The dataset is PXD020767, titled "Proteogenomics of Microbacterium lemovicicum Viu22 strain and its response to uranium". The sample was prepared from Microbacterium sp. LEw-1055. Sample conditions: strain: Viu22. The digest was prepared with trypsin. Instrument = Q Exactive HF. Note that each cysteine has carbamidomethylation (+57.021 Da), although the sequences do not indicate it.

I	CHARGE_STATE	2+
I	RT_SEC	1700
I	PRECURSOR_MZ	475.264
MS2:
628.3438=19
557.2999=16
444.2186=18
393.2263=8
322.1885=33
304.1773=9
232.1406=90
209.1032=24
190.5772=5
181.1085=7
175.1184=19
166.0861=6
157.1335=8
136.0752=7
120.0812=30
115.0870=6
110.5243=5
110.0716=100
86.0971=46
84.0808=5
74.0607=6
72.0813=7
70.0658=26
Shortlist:
- ALHALPDGR (prob. 99%)
Modified residues: none | Chemical formula: C41H68N14O12 | Matched intensity: 85% | Bond coverage: 5 of 8 | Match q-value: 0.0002 | Neutral mass: 948.513 Da | Order not fixed by the main ion series: A1-H3, P6-D7
Annotated peaks:
P immonium 70.0658
L/I immonium 86.0971
H immonium 110.0716
a2 157.1335
y1 175.1184
internal HA-CO 181.1085
internal HA 209.1032
y2 232.1406
b3-H2O 304.1773
b3 322.1885
b4 393.2263
y4 444.2186
y5 557.2999
y6 628.3438